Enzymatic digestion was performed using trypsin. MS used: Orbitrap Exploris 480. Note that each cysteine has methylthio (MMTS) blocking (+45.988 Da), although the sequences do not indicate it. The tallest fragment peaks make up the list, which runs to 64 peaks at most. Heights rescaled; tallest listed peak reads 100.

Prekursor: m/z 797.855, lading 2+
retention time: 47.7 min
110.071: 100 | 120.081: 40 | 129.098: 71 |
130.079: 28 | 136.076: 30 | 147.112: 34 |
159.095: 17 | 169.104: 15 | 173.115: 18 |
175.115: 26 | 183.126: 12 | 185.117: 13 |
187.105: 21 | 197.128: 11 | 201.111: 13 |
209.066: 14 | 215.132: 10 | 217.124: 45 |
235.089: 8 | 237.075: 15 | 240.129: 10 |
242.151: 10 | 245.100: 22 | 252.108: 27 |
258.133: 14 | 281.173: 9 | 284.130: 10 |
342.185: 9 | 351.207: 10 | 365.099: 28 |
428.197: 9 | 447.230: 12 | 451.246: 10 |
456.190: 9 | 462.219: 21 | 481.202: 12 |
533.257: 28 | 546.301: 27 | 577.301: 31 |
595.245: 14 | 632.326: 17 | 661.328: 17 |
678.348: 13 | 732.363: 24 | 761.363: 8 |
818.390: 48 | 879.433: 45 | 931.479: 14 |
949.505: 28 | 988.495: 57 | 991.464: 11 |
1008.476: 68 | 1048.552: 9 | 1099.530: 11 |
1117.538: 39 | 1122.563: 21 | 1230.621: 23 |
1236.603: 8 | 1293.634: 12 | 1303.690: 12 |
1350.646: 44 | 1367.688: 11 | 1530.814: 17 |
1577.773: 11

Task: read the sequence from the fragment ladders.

With a charge of 2+, the precursor at m/z 797.855 amounts to 1593.695 Da as a neutral molecule.

The y-ion series, read from the C-terminus, with a start of 19.018 (water plus a proton):
y1 147.112: +128.094 = K
y? 462.219: +315.107 = a gap that may be E + W (this step gives no order)
y? 533.257: +71.038 = A
y? 632.326: +99.069 = V
y? 761.363: +129.037 = E
y? 818.390: +57.027 = G
y? 931.479: +113.089 = L/I
y? 988.495: +57.016 = G
y? 1117.538: +129.043 = E
y? 1230.621: +113.083 = L/I
Taking the last y ion from MH+ leaves 364.08 = a stretch of undetermined residues

Together the steps give {364.08}LEGLGEVA{315.107}K, with each open stretch written as its mass. Read L as L or I.

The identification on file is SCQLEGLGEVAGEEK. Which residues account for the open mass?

Gap 364.08 -> SC[Methylthio]Q (364.088)
Gap 315.107 -> GEE (315.107)
The peptide's calculated mass is 1593.701 Da.

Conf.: 0.99
Ion assignments: {"147.112": "y1", "365.099": "b3", "462.219": "y4", "533.257": "y5", "632.326": "y6", "761.363": "y7", "818.390": "y8", "931.479": "y9", "988.495": "y10", "1099.530": "y11-H2O", "1117.538": "y11", "1230.621": "y12"}
Likely interfering peptide: MLGGNIEFADVGSQR (2+, m/z 797.39): y4 447.230, y5 546.301, y6 661.328, y7 732.363, y8 879.433, y9 1008.476